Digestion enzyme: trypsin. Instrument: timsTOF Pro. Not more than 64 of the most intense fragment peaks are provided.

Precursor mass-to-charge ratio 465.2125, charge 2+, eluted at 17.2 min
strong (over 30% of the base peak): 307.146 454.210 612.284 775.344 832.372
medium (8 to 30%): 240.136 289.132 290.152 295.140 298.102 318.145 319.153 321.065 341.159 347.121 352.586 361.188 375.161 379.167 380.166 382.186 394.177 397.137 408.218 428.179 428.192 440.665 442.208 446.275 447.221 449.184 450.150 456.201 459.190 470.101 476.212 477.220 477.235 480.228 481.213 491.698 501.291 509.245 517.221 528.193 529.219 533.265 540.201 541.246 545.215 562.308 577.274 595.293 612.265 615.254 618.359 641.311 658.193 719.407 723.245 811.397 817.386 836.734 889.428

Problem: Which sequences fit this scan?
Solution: PGYASFC[Carbamidomethyl]K (confidence 0.99)

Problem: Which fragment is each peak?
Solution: 289.132: y2-H2O, 290.152: a3, 307.146: y2, 318.145: b3, 379.167: y6-H2O(2+), 454.210: y3, 456.201: p-H2O(2+), 476.212: b5, 541.246: y4, 612.284: y5, 775.344: y6, 832.372: y7

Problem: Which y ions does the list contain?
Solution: y2, y3, y4, y5, y6 and y7.

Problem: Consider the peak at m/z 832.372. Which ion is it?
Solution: The peak at m/z 832.372 is assigned to y7, which represents the last 7 residues (GYASFCK), charge 1+.

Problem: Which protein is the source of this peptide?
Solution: Uncharacterized protein (PBANKA_0208600, A0A509AED1), residues 122 to 129.